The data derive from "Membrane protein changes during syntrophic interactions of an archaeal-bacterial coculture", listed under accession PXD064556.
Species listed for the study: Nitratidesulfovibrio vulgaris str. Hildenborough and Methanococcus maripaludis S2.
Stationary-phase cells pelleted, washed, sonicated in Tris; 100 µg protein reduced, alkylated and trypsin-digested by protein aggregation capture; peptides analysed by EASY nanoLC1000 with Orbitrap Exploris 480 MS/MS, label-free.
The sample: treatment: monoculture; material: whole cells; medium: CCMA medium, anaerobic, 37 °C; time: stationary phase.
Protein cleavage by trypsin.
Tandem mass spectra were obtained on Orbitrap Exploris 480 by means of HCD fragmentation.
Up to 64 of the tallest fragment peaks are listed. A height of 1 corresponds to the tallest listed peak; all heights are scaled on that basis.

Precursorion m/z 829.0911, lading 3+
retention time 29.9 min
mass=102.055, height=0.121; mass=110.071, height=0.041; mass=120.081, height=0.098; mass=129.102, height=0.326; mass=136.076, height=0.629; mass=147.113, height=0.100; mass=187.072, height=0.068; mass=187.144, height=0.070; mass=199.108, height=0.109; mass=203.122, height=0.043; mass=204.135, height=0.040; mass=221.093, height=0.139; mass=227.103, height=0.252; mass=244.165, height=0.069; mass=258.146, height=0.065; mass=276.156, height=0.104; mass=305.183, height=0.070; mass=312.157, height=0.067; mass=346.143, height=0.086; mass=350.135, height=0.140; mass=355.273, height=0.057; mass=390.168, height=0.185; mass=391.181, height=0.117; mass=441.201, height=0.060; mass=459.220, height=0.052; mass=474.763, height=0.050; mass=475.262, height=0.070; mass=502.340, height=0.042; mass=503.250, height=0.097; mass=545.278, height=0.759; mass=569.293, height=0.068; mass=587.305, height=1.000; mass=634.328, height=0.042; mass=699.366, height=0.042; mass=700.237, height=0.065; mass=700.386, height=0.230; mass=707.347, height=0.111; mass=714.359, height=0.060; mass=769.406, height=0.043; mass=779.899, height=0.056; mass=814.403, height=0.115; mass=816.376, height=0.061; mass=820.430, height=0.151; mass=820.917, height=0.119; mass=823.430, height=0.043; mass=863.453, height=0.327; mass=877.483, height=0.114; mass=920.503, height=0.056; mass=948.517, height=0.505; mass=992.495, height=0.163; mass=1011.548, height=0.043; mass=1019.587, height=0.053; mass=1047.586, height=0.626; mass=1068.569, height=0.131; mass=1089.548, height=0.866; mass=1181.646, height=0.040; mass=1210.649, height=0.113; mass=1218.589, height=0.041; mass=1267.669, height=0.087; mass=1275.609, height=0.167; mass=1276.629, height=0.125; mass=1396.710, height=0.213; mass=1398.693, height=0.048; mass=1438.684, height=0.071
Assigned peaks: y1 +K = 147.113; y2 +E = 276.156; y3 +D = 391.181; y5 +PV = 587.305; y6 +L = 700.386; y7 +Y = 863.453; y8 +E = 992.495; y9 +P = 1089.548; y9 2+ = 545.278; y10 +E = 1218.589; y11 +G = 1275.609; y12 +Y = 1438.684; b3 +KII = 355.273; b4 +F = 502.340; b9 = 877.483; b10 +A = 948.517; b10 2+ = 474.763; b11 +V = 1047.586; b12 +Y = 1210.649; b13 +G = 1267.669; b14 +E = 1396.710; y1-H2O = 129.102; y2-H2O = 258.146; y5-H2O = 569.293; a11 = 1019.587; int GE = 187.072; int EP-CO = 199.108; int YG = 221.093; int EP = 227.103; int PVD = 312.157; int YGE = 350.135; int PEY = 390.168; int PVDE = 441.201; int PEYL = 503.250; imm E = 102.055; imm F = 120.081; imm Y = 136.076
Likeliest peptide: KIIFSSSGGAVYGEPEYLPVDEK [very strong]
Modifications: none
Molecular formula: C114H173N25O37
Theoretical neutral mass: 2484.2424 Da
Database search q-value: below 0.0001